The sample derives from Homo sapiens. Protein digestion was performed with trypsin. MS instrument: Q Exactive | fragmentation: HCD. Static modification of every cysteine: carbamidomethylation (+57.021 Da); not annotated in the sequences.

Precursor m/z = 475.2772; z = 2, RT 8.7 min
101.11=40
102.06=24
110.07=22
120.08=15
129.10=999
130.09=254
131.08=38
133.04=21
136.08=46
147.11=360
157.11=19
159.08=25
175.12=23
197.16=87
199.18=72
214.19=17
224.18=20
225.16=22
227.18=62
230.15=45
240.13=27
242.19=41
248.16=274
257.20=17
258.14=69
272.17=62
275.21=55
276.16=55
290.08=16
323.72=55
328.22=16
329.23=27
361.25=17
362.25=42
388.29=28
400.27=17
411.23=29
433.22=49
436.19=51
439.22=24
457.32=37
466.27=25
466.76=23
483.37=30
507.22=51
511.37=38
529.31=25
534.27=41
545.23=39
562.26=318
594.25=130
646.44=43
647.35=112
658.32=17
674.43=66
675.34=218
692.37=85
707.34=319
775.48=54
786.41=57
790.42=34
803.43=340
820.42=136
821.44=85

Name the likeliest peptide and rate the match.
- RFEELKK [99%]

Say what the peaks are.
101.11: imm. K, 102.06: imm. E, 120.08: imm. F, 129.10: y1-H2O, 130.09: y1-NH3, 147.11: y1, 257.20: y2-H2O, 275.21: y2, 388.29: y3, 433.22: b3, 466.27: prec-H2O^2+, 466.76: prec-NH3^2+, 534.27: a4, 545.23: b4-NH3, 562.26: b4, 647.35: a5, 658.32: b5-NH3, 675.34: b5, 786.41: b6-NH3, 803.43: b6

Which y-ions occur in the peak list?
y1, y2 and y3.